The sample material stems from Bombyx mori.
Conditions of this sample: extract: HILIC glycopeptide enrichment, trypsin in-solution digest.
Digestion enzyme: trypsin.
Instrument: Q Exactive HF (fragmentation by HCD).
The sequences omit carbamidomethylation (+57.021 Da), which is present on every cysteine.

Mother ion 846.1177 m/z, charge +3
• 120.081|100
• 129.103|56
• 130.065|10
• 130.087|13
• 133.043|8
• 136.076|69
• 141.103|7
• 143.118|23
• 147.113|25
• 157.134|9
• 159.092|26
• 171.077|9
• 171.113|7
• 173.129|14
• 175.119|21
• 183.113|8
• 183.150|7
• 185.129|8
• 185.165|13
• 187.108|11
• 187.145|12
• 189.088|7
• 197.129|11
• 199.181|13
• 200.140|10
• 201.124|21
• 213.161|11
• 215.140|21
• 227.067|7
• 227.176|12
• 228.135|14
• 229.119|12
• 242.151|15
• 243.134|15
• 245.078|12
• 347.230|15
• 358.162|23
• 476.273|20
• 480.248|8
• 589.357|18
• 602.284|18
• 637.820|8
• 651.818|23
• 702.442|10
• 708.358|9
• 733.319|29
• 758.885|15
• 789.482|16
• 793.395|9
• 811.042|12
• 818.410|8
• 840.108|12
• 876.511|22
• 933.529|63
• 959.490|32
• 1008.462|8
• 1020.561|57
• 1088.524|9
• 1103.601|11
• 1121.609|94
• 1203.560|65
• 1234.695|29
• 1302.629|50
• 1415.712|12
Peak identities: [(147.113, "y1+"), (347.230, "y3+"), (476.273, "y4+"), (589.357, "y5+"), (702.442, "y6+"), (876.511, "y8+"), (933.529, "y9+"), (1020.561, "y10+"), (1121.609, "y11+"), (1234.695, "y12+"), (733.319, "b6+"), (959.490, "b8+"), (480.248, "b8++"), (1088.524, "b9+"), (1203.560, "b10+"), (602.284, "b10++"), (1302.629, "b11+"), (651.818, "b11++"), (1415.712, "b12+"), (708.358, "b12++"), (758.885, "b13++"), (129.103, "y1-H2O+"), (130.087, "y1-NH3+"), (1103.601, "y11-H2O+"), (171.077, "b3-H2O++"), (358.162, "b6-H2O++"), (793.395, "b14-H2O++"), (840.108, "precursor-H2O+++"), (173.129, "int. SI-CO"), (183.113, "int. SI-H2O"), (185.165, "int. VI-CO"), (187.145, "int. IT-CO"), (189.088, "int. TS"), (197.129, "int. IT-H2O"), (199.181, "int. LI-CO"), (201.124, "int. SI"), (213.161, "int. VI"), (215.140, "int. IT"), (227.067, "int. ED-H2O"), (227.176, "int. LI"), (243.134, "int. IE"), (245.078, "int. ED"), (133.043, "immonium C(cam)")]
Interpretation: KDDTCLIIEDVITSGSSILETVK (prob. 99%)
Elemental formula: C108H186N26O41S | Calculated monoisotopic mass: 2535.2990 Da | Error: +12.7 ppm | Intensity explained: 70% | Bond coverage: 14 of 22 | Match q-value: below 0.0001 | Measured neutral mass: 2535.331 Da